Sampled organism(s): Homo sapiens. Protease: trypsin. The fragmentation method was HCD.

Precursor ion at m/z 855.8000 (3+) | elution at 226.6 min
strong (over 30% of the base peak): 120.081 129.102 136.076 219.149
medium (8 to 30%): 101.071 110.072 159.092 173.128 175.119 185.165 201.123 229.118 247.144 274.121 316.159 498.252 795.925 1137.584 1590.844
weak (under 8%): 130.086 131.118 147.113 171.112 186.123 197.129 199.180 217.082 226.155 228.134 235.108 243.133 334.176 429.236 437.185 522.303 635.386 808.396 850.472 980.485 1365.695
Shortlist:
1. FVSISDLLVPKDLGTESQIFISR selected as M+1 | strong, 90%
Modified residues: none | Elemental formula: C117H190N28O36 | Calculated monoisotopic mass: 2563.3898 Da | Share of listed intensity explained: 59% | Protein: Rab GDP dissociation inhibitor beta (GDI2, P50395) | Residues: 380-402 | Species: Homo sapiens | Precursor neutral mass: 2564.378 Da (M+1 peak) | Order taken from the database: F1-V2, I4-V9, P10-K11, D12-L13, G14-E16, S17-Q18, F20-S22
Peak assignments: 101.071 immonium Q, 120.081 immonium F, 171.112 int LG, 173.128 int SI-CO, 175.119 y1, 197.129 int VP, 201.123 int SI, 217.082 int ES, 219.149 a2, 226.155 int PK, 229.118 int DL, 247.144 b2, 334.176 b3, 429.236 int ISDL, 522.303 y4, 635.386 y5, 795.925 y14++, 850.472 y7, 1137.584 y10, 1365.695 y12, 1590.844 y14